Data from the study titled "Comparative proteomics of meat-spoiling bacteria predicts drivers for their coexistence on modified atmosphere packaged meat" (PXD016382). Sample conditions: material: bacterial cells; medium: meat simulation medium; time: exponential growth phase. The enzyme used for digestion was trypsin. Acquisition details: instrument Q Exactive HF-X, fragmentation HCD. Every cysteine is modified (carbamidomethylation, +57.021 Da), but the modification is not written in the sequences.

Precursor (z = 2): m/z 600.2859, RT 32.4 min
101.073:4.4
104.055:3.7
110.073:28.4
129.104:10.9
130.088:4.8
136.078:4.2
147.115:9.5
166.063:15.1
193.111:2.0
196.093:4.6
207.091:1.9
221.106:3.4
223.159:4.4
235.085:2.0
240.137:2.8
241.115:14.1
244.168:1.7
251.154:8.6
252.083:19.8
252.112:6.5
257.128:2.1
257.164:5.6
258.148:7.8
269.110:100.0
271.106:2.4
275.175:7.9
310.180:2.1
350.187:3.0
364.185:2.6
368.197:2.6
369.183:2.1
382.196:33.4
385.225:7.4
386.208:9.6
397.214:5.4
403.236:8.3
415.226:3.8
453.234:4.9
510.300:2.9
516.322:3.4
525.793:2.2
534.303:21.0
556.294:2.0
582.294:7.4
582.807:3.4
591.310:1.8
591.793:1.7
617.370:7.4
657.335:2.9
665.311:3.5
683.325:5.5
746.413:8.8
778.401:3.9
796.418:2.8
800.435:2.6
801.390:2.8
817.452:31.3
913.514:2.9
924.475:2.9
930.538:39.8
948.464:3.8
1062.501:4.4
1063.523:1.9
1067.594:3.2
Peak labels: imm. H at 110.07, y1-H2O at 129.10, y1 at 147.12, b2 at 252.11, y3 at 397.21, y1-NH3 at 130.09, y9 at 1062.50, imm. Y at 136.08, y8 at 948.46, y5 at 657.34, y7 at 801.39, y2 at 310.18, b2-NH3 at 235.09
Call: HNFGSPYSYK
Estimated probability: 90%
PTMs: none
Elemental formula: C56H74N14O16
Calculated mass: 1198.5407 Da
Error: +13.8 ppm
Bonds covered: 7 of 9
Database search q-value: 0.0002
Measured neutral mass: 1198.557 Da
Probably co-isolated: MHLAETIQQK (2+), giving b2 at 269.11, y2 at 275.18, b3 at 382.20, y3 at 403.24, b4 at 453.23, y4 at 516.32, y5 at 617.37, b6 at 683.33, y6 at 746.41, b7 at 796.42, y7 at 817.45, b8 at 924.48, y8 at 930.54, y9 at 1067.59